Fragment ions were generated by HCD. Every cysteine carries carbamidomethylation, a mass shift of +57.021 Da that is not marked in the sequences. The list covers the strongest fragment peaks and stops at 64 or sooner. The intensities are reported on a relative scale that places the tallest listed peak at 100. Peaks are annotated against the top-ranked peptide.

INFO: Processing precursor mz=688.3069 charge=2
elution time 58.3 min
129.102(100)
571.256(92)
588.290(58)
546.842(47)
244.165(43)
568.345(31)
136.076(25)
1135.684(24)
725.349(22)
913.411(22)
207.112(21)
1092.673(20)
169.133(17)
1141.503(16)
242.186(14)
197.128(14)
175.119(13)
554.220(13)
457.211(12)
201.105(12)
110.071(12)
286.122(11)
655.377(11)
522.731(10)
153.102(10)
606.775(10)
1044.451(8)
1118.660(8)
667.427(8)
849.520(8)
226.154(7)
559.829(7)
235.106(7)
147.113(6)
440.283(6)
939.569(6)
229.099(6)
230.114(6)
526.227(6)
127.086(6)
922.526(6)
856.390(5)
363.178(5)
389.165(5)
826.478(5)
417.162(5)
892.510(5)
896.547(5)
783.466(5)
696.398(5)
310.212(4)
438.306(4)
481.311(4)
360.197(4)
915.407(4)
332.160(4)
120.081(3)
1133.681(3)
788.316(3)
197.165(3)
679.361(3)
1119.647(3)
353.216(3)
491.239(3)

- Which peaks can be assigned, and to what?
  Imm-H: 110.071
Imm-Y: 136.076
y1+: 175.119
internal PM-CO: 201.105
a2+: 207.112
internal PM: 229.099
b2+: 235.106
internal PMG: 286.122
b3+: 332.160
y3+: 360.197
y6++: 363.178
internal PMGM: 417.162
y8++: 457.211
y4+: 491.239
y9++: 522.731
internal PMGMH: 554.220
y10++: 571.256
y5+: 588.290
y11++: 606.775
y6+: 725.349
b7+: 788.316
y7+: 856.390
y8+: 913.411
y9+: 1044.451
y10+: 1141.503

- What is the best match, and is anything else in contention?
    YAPMGMHPMGQR [99%]